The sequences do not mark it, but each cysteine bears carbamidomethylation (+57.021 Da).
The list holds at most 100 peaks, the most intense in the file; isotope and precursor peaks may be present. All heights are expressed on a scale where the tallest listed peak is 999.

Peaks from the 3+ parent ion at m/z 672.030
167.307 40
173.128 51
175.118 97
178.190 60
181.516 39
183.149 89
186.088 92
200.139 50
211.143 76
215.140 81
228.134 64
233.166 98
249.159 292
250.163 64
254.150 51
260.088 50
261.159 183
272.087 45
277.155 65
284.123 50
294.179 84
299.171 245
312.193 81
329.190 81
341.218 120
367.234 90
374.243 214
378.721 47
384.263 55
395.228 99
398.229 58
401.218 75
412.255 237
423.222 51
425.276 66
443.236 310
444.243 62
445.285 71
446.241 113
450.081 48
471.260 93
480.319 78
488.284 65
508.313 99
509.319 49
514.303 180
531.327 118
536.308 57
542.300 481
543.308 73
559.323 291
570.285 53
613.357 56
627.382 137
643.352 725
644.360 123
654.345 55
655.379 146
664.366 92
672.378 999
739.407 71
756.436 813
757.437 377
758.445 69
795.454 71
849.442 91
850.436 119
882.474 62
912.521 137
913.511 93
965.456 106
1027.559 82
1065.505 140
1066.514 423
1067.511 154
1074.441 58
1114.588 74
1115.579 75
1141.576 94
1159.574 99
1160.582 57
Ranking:
1) PLTITSSLSSDGVLTVNGPR, 99%
Mods: none
Formula: C86H148N24O31
Theoretical neutral mass: 2013.0742 Da
Explained intensity: 42%
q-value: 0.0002
From protein: Alpha-crystallin B chain (CRYAB, P02511)
Species: Homo sapiens
Specificity: one end was not made by the enzyme
Order not shown by the fragments: P1-L2, T5-S6, S7-S9, G18-P19
Peak assignments:
y1	175.12
a2	183.15
b2	211.14
int(LT)	215.14
int(SDG)	260.09
b3-H2O	294.18
b3	312.19
y3	329.19
y7 2+	378.72
b4	425.28
y4	443.24
y4 iso1	444.24
b5-H2O	508.31
b5-H2O iso1	509.32
y5	542.30
y5 iso1	543.31
b6	613.36
y6	643.35
y6 iso1	644.36
y7-NH3	739.41
y7	756.44
y7 iso1	757.44
y7 iso2	758.45
b8-H2O	795.45
y9	912.52
y10	1027.56
y11	1114.59
b12-H2O	1141.58
b12	1159.57
b12 iso1	1160.58

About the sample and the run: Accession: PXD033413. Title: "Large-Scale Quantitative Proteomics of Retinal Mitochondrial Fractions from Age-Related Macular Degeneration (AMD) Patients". The sample was sourced from Homo sapiens. Sample details: material: retinal pigment epithelium, organelle-enriched fraction; clinical group: early AMD (Minnesota Grading System stage 2). Protein digestion was performed with trypsin. Data acquired on Orbitrap Fusion Lumos.